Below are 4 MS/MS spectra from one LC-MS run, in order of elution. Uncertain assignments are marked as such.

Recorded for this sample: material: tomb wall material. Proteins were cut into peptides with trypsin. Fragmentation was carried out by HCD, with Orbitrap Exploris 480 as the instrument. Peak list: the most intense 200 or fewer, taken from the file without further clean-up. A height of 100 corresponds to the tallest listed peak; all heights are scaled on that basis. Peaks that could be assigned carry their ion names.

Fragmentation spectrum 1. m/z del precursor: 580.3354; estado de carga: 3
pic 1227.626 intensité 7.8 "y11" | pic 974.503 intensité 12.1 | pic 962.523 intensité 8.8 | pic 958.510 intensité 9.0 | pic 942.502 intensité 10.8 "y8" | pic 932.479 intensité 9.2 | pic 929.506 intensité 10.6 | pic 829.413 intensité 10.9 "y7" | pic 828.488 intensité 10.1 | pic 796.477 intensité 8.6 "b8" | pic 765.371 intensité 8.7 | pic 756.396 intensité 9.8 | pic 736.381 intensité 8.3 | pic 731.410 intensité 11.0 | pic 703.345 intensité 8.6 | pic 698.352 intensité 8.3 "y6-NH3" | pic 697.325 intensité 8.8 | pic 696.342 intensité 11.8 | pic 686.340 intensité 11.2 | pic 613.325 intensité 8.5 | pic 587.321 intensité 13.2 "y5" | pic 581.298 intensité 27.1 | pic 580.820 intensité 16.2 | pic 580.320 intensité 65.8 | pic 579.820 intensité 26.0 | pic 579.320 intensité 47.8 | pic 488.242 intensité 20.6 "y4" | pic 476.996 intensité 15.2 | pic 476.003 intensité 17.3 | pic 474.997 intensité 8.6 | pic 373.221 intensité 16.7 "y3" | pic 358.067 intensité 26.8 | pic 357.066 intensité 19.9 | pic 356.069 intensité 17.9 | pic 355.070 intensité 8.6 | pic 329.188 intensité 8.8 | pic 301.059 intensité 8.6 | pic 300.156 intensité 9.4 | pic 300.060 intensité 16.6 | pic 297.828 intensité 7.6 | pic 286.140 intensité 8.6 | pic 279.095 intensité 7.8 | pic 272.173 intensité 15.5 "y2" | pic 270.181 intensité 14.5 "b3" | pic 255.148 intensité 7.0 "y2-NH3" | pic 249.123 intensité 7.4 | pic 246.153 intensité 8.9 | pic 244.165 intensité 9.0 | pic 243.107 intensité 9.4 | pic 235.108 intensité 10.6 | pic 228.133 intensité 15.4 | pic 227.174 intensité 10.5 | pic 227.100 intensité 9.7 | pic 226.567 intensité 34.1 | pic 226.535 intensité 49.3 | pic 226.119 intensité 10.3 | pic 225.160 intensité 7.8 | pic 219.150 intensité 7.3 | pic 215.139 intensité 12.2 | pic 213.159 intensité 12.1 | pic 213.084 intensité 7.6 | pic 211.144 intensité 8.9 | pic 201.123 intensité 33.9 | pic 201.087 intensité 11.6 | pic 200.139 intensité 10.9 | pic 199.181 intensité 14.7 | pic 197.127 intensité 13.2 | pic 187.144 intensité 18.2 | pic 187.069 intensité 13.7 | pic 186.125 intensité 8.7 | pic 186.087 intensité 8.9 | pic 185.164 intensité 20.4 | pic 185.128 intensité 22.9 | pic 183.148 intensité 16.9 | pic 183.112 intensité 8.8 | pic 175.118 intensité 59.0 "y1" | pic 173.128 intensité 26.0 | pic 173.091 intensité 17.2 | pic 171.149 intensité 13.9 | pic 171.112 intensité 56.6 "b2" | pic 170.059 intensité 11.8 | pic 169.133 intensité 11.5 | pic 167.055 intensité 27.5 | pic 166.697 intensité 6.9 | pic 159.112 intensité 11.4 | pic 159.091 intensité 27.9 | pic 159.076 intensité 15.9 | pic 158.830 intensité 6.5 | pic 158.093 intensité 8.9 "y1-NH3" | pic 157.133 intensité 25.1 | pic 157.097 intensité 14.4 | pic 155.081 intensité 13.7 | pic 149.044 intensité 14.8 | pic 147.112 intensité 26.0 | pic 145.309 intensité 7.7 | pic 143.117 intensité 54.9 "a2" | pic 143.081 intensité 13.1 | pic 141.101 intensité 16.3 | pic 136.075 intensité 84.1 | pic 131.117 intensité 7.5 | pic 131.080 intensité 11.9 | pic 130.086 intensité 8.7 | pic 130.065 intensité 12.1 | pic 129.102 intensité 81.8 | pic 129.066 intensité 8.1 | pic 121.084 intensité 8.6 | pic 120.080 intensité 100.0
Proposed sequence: VAVLKDGILNQVDTPR picked at isotope +1
Match confidence: 0.99
Not ruled out: n/a

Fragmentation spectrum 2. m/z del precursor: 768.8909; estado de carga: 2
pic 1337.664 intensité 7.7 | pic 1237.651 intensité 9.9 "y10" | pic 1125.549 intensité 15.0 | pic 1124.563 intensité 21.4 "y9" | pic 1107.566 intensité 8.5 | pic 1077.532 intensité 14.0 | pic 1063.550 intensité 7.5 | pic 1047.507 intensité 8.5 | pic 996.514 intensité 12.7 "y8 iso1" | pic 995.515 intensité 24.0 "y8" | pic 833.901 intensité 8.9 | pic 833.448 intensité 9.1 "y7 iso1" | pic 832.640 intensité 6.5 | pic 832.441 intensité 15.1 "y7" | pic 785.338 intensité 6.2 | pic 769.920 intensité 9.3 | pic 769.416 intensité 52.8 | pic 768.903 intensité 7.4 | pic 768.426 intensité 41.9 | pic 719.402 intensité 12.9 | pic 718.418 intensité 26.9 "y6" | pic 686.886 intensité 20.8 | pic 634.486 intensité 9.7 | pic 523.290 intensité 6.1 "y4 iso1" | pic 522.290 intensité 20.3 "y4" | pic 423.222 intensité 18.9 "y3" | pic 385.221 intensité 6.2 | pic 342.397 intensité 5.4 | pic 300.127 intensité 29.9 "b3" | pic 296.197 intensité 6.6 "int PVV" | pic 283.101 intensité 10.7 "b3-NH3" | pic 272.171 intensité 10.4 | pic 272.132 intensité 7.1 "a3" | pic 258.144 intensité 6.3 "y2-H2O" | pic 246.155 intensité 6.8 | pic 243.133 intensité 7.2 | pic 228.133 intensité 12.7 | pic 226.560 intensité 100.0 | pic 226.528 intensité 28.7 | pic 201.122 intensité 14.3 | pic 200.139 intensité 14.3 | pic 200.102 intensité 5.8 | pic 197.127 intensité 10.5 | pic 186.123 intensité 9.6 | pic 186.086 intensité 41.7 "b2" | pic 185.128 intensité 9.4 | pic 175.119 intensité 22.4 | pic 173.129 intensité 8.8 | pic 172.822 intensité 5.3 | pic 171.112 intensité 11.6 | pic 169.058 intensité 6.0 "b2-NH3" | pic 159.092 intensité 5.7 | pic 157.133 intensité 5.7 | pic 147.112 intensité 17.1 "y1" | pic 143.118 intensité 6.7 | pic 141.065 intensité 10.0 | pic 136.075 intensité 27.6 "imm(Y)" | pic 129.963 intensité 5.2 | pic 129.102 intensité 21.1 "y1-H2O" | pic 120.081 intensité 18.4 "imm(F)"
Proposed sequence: ANNLQ(+0.98)YNPVVFEK
Match confidence: 0.90
Not ruled out: n/a

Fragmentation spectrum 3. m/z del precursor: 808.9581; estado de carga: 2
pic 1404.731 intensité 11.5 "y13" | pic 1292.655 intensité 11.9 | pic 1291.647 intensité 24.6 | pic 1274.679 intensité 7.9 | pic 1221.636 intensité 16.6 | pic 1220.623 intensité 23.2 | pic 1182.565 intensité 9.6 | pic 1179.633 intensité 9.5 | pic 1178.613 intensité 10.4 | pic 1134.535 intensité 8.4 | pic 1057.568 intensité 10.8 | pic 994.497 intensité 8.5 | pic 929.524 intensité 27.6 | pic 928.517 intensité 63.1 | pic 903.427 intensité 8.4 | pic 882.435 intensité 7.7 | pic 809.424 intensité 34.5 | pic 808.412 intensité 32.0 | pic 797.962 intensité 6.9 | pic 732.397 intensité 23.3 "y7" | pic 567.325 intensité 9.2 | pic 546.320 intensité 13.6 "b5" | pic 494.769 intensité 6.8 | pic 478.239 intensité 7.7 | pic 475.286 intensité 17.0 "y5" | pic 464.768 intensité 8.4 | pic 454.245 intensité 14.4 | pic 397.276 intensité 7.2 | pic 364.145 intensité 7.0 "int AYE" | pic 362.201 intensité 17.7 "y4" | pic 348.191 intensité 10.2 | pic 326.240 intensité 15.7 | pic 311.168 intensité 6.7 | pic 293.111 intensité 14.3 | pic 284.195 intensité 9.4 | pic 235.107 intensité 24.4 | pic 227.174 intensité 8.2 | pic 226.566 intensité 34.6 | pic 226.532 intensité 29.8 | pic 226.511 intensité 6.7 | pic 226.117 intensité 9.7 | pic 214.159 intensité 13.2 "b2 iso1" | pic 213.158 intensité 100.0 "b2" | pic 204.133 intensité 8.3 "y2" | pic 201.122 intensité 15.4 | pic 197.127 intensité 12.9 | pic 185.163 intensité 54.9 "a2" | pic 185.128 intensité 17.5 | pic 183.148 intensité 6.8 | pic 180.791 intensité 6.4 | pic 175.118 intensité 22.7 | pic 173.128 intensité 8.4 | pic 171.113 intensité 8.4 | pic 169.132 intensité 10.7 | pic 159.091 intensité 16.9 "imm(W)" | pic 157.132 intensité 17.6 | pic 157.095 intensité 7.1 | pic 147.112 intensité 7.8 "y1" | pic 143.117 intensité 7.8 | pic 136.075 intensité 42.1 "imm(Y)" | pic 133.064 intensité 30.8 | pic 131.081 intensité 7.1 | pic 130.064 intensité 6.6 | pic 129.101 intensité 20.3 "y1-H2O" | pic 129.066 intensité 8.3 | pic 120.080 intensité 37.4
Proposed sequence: IVVAYEPIWAIGTGK
Match confidence: 0.99
Not ruled out: n/a

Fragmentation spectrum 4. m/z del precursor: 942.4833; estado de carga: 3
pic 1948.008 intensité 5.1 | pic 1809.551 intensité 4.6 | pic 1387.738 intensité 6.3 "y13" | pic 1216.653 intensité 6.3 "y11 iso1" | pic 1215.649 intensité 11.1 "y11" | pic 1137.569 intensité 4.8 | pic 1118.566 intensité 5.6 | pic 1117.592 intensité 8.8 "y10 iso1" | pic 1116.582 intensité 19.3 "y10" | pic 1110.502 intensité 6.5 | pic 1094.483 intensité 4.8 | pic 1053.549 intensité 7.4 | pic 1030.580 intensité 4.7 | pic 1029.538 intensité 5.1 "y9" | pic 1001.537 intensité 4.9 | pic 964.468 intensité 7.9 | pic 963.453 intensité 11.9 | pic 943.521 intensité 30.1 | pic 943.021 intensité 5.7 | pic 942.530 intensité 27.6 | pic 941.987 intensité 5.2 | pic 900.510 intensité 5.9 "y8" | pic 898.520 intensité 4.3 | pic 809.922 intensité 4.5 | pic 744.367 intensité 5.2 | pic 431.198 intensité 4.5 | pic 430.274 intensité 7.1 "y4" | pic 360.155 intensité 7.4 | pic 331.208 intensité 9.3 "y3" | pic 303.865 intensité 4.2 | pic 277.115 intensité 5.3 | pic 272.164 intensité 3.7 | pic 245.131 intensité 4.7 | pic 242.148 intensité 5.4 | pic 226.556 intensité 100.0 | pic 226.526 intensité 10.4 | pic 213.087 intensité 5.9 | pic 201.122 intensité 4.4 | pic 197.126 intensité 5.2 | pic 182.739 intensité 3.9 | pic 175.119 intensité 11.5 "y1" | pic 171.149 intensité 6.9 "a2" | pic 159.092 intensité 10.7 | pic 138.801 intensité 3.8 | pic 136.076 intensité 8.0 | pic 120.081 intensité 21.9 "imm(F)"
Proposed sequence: VVPGSEFFQGLFETAVSEDELLVGVR picked at isotope +1
Match confidence: 0.75
Not ruled out: VVPGSEFFQ(+0.98)GLFETAVSEDELLVGVR (0.15)
Deamidation and a 13C precursor both add about 1 Da.